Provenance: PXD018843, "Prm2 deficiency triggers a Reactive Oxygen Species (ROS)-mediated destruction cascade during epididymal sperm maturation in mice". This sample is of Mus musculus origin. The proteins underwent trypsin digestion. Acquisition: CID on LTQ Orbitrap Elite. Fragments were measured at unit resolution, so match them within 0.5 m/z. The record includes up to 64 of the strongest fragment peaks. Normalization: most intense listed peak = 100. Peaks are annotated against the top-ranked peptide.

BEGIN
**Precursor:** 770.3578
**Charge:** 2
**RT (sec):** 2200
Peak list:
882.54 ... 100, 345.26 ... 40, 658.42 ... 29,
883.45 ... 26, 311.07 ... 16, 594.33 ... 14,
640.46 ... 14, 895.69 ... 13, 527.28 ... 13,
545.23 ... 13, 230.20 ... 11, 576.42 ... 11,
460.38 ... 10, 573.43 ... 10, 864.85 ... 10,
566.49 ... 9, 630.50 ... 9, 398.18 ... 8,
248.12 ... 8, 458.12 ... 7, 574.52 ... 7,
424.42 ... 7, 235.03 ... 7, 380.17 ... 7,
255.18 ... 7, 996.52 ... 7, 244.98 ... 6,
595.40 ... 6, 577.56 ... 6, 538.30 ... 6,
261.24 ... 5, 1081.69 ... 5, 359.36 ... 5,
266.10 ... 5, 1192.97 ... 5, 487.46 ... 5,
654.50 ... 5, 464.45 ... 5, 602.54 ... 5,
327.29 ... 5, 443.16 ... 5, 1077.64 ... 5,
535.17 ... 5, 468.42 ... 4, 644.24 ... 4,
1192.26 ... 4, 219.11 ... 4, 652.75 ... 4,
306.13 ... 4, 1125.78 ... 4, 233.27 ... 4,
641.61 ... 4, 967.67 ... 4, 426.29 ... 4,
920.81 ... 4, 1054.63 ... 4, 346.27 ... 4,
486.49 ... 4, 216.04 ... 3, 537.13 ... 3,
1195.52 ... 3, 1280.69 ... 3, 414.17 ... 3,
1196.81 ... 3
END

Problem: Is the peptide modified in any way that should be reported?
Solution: Yes: oxidation on M3 and oxidation on M5.

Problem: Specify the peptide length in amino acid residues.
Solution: The peptide has 13 residues.

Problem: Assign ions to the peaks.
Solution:
  248.12 y_2
  345.26 y_3
  460.38 y_4
  573.43 y_5
  882.54 y_8
  658.42 b_5
  1195.52 b_10
  230.20 y_2-H2O
  327.29 y_3-H2O
  640.46 b_5-H2O
  641.61 b_5-H2O isotope
  883.45 y_8 isotope

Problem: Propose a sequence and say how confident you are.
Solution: ISM(+15.99)YM(+15.99)PPDIDPTK 99%

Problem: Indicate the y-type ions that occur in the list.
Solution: y2, y3, y4, y5 and y8.

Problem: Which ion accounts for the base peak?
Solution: The peak at m/z 882.54 belongs to y_8, i.e. the last 8 residues (PPDIDPTK), charge 1+.

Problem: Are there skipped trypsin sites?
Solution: No, none.